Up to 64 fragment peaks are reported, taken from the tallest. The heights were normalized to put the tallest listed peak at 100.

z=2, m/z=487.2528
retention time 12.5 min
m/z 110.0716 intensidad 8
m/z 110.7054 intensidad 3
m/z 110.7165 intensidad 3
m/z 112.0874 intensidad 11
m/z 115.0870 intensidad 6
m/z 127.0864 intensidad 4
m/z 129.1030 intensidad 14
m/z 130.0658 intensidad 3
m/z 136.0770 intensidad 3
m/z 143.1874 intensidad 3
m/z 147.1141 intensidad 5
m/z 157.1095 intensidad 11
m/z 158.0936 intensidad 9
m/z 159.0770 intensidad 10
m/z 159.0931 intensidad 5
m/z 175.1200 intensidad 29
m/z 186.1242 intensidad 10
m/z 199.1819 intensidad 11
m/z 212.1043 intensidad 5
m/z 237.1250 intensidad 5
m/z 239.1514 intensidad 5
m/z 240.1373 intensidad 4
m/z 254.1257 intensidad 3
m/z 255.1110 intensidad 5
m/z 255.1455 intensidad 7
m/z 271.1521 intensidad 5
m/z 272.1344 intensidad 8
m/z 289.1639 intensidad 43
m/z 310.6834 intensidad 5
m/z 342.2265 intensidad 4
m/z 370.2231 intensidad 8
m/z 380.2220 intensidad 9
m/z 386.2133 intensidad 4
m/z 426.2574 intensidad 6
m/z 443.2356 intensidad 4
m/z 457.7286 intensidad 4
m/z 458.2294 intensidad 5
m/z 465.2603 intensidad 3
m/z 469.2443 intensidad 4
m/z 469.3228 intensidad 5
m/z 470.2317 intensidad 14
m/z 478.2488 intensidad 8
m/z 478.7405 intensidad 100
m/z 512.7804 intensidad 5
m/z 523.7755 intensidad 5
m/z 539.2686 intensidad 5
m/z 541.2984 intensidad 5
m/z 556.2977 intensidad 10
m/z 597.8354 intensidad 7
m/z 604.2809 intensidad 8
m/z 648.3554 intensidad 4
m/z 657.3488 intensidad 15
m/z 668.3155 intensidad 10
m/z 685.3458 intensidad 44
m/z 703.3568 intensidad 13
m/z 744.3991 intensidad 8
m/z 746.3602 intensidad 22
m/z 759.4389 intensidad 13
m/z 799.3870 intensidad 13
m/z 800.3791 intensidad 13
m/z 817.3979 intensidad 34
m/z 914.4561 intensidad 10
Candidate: RNVWENR
Conf.: 0.99
Modified residues: none
Chemical formula: C41H64N16O12
Calculated mass: 972.4890 Da
Share of listed intensity explained: 61%
Cleavages seen: 6 of 6
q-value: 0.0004
Protein match: Acetoin utilization deacetylase AcuC (SAMN02745219_00449, A0A1M6BMN4)
Protein positions: 325-331
Neutral mass: 972.491 Da
Peak assignments:
m/z 110.0716 intensidad 8 [?]
m/z 110.7054 intensidad 3 [?]
m/z 110.7165 intensidad 3 [?]
m/z 112.0874 intensidad 11 [imm R-NH3]
m/z 115.0870 intensidad 6 [?]
m/z 127.0864 intensidad 4 [?]
m/z 129.1030 intensidad 14 [?]
m/z 130.0658 intensidad 3 [?]
m/z 136.0770 intensidad 3 [?]
m/z 143.1874 intensidad 3 [?]
m/z 147.1141 intensidad 5 [?]
m/z 157.1095 intensidad 11 [y1-H2O+]
m/z 158.0936 intensidad 9 [y1-NH3+]
m/z 159.0770 intensidad 10 [?]
m/z 159.0931 intensidad 5 [imm W]
m/z 175.1200 intensidad 29 [y1+]
m/z 186.1242 intensidad 10 [?]
m/z 199.1819 intensidad 11 [?]
m/z 212.1043 intensidad 5 [?]
m/z 237.1250 intensidad 5 [?]
m/z 239.1514 intensidad 5 [?]
m/z 240.1373 intensidad 4 [?]
m/z 254.1257 intensidad 3 [b2-NH3+]
m/z 255.1110 intensidad 5 [?]
m/z 255.1455 intensidad 7 [?]
m/z 271.1521 intensidad 5 [b2+]
m/z 272.1344 intensidad 8 [y2-NH3+]
m/z 289.1639 intensidad 43 [y2+]
m/z 310.6834 intensidad 5 [?]
m/z 342.2265 intensidad 4 [a3+]
m/z 370.2231 intensidad 8 [b3+]
m/z 380.2220 intensidad 9 [?]
m/z 386.2133 intensidad 4 [?]
m/z 426.2574 intensidad 6 [?]
m/z 443.2356 intensidad 4 [?]
m/z 457.7286 intensidad 4 [?]
m/z 458.2294 intensidad 5 [?]
m/z 465.2603 intensidad 3 [?]
m/z 469.2443 intensidad 4 [?]
m/z 469.3228 intensidad 5 [?]
m/z 470.2317 intensidad 14 [?]
m/z 478.2488 intensidad 8 [precursor-H2O++]
m/z 478.7405 intensidad 100 [precursor-NH3++]
m/z 512.7804 intensidad 5 [?]
m/z 523.7755 intensidad 5 [?]
m/z 539.2686 intensidad 5 [b4-NH3+]
m/z 541.2984 intensidad 5 [?]
m/z 556.2977 intensidad 10 [b4+]
m/z 597.8354 intensidad 7 [?]
m/z 604.2809 intensidad 8 [y4+]
m/z 648.3554 intensidad 4 [?]
m/z 657.3488 intensidad 15 [a5+]
m/z 668.3155 intensidad 10 [b5-NH3+]
m/z 685.3458 intensidad 44 [b5+]
m/z 703.3568 intensidad 13 [y5+]
m/z 744.3991 intensidad 8 [?]
m/z 746.3602 intensidad 22 [?]
m/z 759.4389 intensidad 13 [?]
m/z 799.3870 intensidad 13 [b6+]
m/z 800.3791 intensidad 13 [y6-NH3+]
m/z 817.3979 intensidad 34 [y6+]
m/z 914.4561 intensidad 10 [?]

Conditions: Sample source (organism): Desulfofundulus sp. TPOSR. Experimental condition: strain: TPOSR (DSM 110707); genome: GCF_011393055.1; material: cells; treatment: methanol (20 mM) as electron donor; time: mid-exponential phase. Cleaved with trypsin. Spectra from Orbitrap Exploris 480, fragmentation method HCD.